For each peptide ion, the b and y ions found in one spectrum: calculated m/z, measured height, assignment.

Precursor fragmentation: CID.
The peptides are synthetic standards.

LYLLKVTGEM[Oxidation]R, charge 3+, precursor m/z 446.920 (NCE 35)
- Mz=175.119, ab=1, ion=y1
- Mz=226.102, ab=1, ion=y3^2
- Mz=254.613, ab=1, ion=y4^2
- Mz=277.155, ab=12, ion=b2
- Mz=305.137, ab=1, ion=y5^2
- Mz=316.213, ab=1, ion=b5^2
- Mz=322.154, ab=1, ion=y2
- Mz=354.671, ab=1, ion=y6^2
- Mz=365.747, ab=1, ion=b6^2
- Mz=390.239, ab=2, ion=b3
- Mz=416.271, ab=1, ion=b7^2
- Mz=418.718, ab=3, ion=y7^2
- Mz=451.197, ab=1, ion=y3
- Mz=475.260, ab=7, ion=y8^2
- Mz=503.323, ab=1, ion=b4
- Mz=508.218, ab=1, ion=y4
- Mz=509.303, ab=1, ion=b9^2
- Mz=531.802, ab=100, ion=y9^2
- Mz=609.266, ab=1, ion=y5
- Mz=613.334, ab=13, ion=y10^2
- Mz=631.418, ab=1, ion=b5
- Mz=708.334, ab=1, ion=y6
- Mz=730.486, ab=1, ion=b6
- Mz=831.534, ab=1, ion=b7
- Mz=836.429, ab=1, ion=y7
- Mz=888.555, ab=1, ion=b8

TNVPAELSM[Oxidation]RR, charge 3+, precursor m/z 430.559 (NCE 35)
- Mz=166.114, ab=1, ion=y2^2
- Mz=175.119, ab=3, ion=y1
- Mz=216.098, ab=20, ion=b2
- Mz=283.147, ab=1, ion=y4^2
- Mz=315.166, ab=11, ion=b3
- Mz=331.220, ab=1, ion=y2
- Mz=339.689, ab=2, ion=y5^2
- Mz=404.211, ab=1, ion=y6^2
- Mz=412.219, ab=4, ion=b4
- Mz=439.729, ab=13, ion=y7^2
- Mz=483.256, ab=4, ion=b5
- Mz=488.256, ab=100, ion=y8^2
- Mz=537.790, ab=58, ion=y9^2
- Mz=558.279, ab=4, ion=b10^2
- Mz=594.811, ab=12, ion=y10^2
- Mz=612.299, ab=1, ion=b6
- Mz=678.372, ab=1, ion=y5
- Mz=959.450, ab=1, ion=b9

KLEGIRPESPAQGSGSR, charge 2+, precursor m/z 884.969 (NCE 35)
- Mz=262.151, ab=1, ion=y2
- Mz=319.172, ab=1, ion=y3
- Mz=371.229, ab=2, ion=b3
- Mz=406.204, ab=1, ion=y4
- Mz=428.250, ab=1, ion=b4
- Mz=462.269, ab=1, ion=b8^2
- Mz=463.226, ab=3, ion=y5
- Mz=505.785, ab=1, ion=b9^2
- Mz=536.755, ab=2, ion=y11^2
- Mz=541.334, ab=4, ion=b5
- Mz=554.311, ab=1, ion=b10^2
- Mz=589.830, ab=1, ion=b11^2
- Mz=591.284, ab=2, ion=y6
- Mz=614.805, ab=2, ion=y12^2
- Mz=653.859, ab=2, ion=b12^2
- Mz=662.322, ab=2, ion=y7
- Mz=671.347, ab=3, ion=y13^2
- Mz=682.370, ab=6, ion=b13^2
- Mz=697.436, ab=20, ion=b6
- Mz=699.858, ab=100, ion=y14^2
- Mz=725.886, ab=1, ion=b14^2
- Mz=754.397, ab=1, ion=b15^2
- Mz=759.374, ab=10, ion=y8
- Mz=764.379, ab=6, ion=y15^2
- Mz=794.488, ab=2, ion=b7
- Mz=797.913, ab=3, ion=b16^2
- Mz=820.921, ab=5, ion=y16^2
- Mz=846.406, ab=53, ion=y9
- Mz=923.531, ab=34, ion=b8
- Mz=975.449, ab=2, ion=y10
- Mz=1010.563, ab=3, ion=b9
- Mz=1072.502, ab=47, ion=y11
- Mz=1107.616, ab=1, ion=b10
- Mz=1178.653, ab=4, ion=b11
- Mz=1228.603, ab=1, ion=y12
- Mz=1306.711, ab=5, ion=b12
- Mz=1341.687, ab=1, ion=y13
- Mz=1363.733, ab=2, ion=b13
- Mz=1398.708, ab=1, ion=y14
- Mz=1450.765, ab=1, ion=b14
- Mz=1507.786, ab=1, ion=b15
- Mz=1527.751, ab=1, ion=y15
- Mz=1594.818, ab=3, ion=b16

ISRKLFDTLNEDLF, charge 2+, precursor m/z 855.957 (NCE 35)
- Mz=357.224, ab=3, ion=b3
- Mz=394.197, ab=1, ion=y3
- Mz=481.277, ab=1, ion=b8^2
- Mz=485.319, ab=5, ion=b4
- Mz=523.240, ab=2, ion=y4
- Mz=537.819, ab=3, ion=b9^2
- Mz=594.840, ab=5, ion=b10^2
- Mz=598.404, ab=9, ion=b5
- Mz=637.283, ab=3, ion=y5
- Mz=659.362, ab=13, ion=b11^2
- Mz=677.848, ab=1, ion=y11^2
- Mz=716.875, ab=100, ion=b12^2
- Mz=745.472, ab=16, ion=b6
- Mz=750.367, ab=10, ion=y6
- Mz=755.899, ab=6, ion=y12^2
- Mz=773.417, ab=81, ion=b13^2
- Mz=799.415, ab=3, ion=y13^2
- Mz=860.499, ab=5, ion=b7
- Mz=961.547, ab=5, ion=b8
- Mz=966.441, ab=1, ion=y8
- Mz=1074.631, ab=12, ion=b9
- Mz=1113.510, ab=2, ion=y9
- Mz=1188.674, ab=6, ion=b10
- Mz=1226.594, ab=1, ion=y10
- Mz=1317.716, ab=2, ion=b11
- Mz=1354.689, ab=1, ion=y11
- Mz=1432.743, ab=2, ion=b12
- Mz=1510.790, ab=1, ion=y12

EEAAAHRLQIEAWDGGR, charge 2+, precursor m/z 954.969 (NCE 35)
- Mz=289.162, ab=38, ion=y3
- Mz=330.130, ab=1, ion=b3
- Mz=401.167, ab=1, ion=b4
- Mz=404.189, ab=4, ion=y4
- Mz=452.220, ab=1, ion=y8^2
- Mz=472.204, ab=1, ion=b5
- Mz=516.249, ab=1, ion=y9^2
- Mz=560.299, ab=1, ion=b10^2
- Mz=590.268, ab=4, ion=y5
- Mz=609.263, ab=3, ion=b6
- Mz=624.820, ab=4, ion=b11^2
- Mz=650.841, ab=2, ion=y11^2
- Mz=660.339, ab=2, ion=b12^2
- Mz=661.305, ab=39, ion=y6
- Mz=719.371, ab=6, ion=y12^2
- Mz=754.889, ab=5, ion=y13^2
- Mz=765.364, ab=8, ion=b7
- Mz=790.348, ab=10, ion=y7
- Mz=790.408, ab=10, ion=y14^2
- Mz=810.892, ab=3, ion=b14^2
- Mz=825.927, ab=100, ion=y15^2
- Mz=839.403, ab=3, ion=b15^2
- Mz=867.913, ab=2, ion=b16^2
- Mz=878.448, ab=5, ion=b8
- Mz=890.448, ab=48, ion=y16^2
- Mz=903.432, ab=7, ion=y8
- Mz=1006.506, ab=5, ion=b9
- Mz=1031.490, ab=6, ion=y9
- Mz=1119.591, ab=8, ion=b10
- Mz=1144.575, ab=16, ion=y10
- Mz=1248.633, ab=32, ion=b11
- Mz=1300.676, ab=1, ion=y11
- Mz=1319.670, ab=5, ion=b12
- Mz=1437.735, ab=1, ion=y12
- Mz=1505.750, ab=3, ion=b13
- Mz=1508.772, ab=1, ion=y13
- Mz=1579.809, ab=1, ion=y14
- Mz=1620.776, ab=83, ion=b14
- Mz=1677.798, ab=1, ion=b15
- Mz=1734.819, ab=3, ion=b16

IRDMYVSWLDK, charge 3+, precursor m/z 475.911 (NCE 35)
- Mz=135.600, ab=1, ion=b2^2
- Mz=147.113, ab=1, ion=y1
- Mz=188.116, ab=1, ion=y3^2
- Mz=193.113, ab=1, ion=b3^2
- Mz=258.634, ab=1, ion=b4^2
- Mz=262.140, ab=6, ion=y2
- Mz=270.192, ab=1, ion=b2
- Mz=281.155, ab=3, ion=y4^2
- Mz=324.671, ab=27, ion=y5^2
- Mz=340.165, ab=15, ion=b5^2
- Mz=374.205, ab=23, ion=y6^2
- Mz=375.224, ab=50, ion=y3
- Mz=385.219, ab=3, ion=b3
- Mz=389.699, ab=51, ion=b6^2
- Mz=433.215, ab=17, ion=b7^2
- Mz=455.737, ab=2, ion=y7^2
- Mz=516.260, ab=9, ion=b4
- Mz=521.257, ab=1, ion=y8^2
- Mz=526.255, ab=9, ion=b8^2
- Mz=561.303, ab=20, ion=y4
- Mz=582.797, ab=13, ion=b9^2
- Mz=640.311, ab=6, ion=b10^2
- Mz=648.335, ab=100, ion=y5
- Mz=656.821, ab=1, ion=y10^2
- Mz=679.323, ab=44, ion=b5
- Mz=747.404, ab=19, ion=y6
- Mz=778.392, ab=16, ion=b6
- Mz=865.424, ab=3, ion=b7
- Mz=910.467, ab=1, ion=y7
- Mz=1051.503, ab=1, ion=b8